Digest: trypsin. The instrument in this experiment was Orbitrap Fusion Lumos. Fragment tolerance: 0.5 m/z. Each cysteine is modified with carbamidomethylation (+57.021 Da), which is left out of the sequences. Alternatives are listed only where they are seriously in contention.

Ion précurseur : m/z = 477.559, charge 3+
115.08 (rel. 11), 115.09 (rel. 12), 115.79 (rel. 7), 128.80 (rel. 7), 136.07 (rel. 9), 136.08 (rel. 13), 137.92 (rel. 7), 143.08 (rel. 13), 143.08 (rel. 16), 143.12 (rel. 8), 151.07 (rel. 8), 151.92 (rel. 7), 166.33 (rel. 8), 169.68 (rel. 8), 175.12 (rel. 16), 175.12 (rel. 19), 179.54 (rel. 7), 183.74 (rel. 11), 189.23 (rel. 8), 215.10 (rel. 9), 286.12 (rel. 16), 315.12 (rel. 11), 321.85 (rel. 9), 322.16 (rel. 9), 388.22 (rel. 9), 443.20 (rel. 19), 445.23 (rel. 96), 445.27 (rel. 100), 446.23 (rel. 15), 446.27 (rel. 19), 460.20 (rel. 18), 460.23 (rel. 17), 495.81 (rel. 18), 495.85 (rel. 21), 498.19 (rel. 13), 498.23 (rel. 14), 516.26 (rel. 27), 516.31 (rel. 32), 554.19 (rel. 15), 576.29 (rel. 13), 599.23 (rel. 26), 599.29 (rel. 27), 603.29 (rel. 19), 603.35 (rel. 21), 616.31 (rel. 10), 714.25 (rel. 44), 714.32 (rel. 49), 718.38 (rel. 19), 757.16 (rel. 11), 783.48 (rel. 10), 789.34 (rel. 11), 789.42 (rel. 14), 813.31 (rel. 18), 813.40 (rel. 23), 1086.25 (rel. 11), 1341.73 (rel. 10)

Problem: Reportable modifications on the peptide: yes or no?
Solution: No, none to report.

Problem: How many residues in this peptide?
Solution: Peptide length = 15 residues.

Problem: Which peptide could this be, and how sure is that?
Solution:
1. QDAQQAADSAGAAAR, near certain, 99%

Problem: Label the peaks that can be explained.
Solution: 445.27 -> y5, 516.31 -> y6, 603.35 -> y7, 718.38 -> y8, 443.20 -> b4, 175.12 -> y1, 286.12 -> b5++, 554.19 -> b5-NH3, 446.23 -> y5 M+1, 498.23 -> y6-H2O, 789.42 -> y9, 315.12 -> b3, 388.22 -> y4, 321.85 -> b6++